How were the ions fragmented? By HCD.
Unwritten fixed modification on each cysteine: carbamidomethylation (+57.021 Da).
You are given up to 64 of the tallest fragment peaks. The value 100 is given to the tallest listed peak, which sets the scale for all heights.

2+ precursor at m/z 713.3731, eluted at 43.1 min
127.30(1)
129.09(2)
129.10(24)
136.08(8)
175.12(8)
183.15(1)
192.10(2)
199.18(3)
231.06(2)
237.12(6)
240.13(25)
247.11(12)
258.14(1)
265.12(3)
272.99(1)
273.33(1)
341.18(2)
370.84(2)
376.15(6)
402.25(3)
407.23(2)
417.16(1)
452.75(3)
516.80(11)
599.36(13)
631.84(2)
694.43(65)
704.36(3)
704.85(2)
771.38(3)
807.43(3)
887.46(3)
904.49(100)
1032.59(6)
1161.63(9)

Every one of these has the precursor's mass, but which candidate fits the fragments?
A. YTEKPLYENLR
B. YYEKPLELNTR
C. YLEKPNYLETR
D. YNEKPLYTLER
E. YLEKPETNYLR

A = YTEKPLYENLR. Matching the b and y ions to the spectrum gives 10 for A, 2 for B, 3 for C, 3 for D and 2 for E.

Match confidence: firm
Peak identities: 136.08 = imm(Y), 175.12 = y1, 237.12 = a2, 240.13 = int. EK-H2O, 247.11 = b2-H2O, 258.14 = int. EK, 265.12 = b2, 376.15 = b3-H2O, 402.25 = y3, 452.75 = y7²⁺, 516.80 = y8²⁺, 631.84 = y10²⁺, 704.36 = precursor-H2O²⁺, 807.43 = y6, 887.46 = y7-NH3, 904.49 = y7, 1032.59 = y8, 1161.63 = y9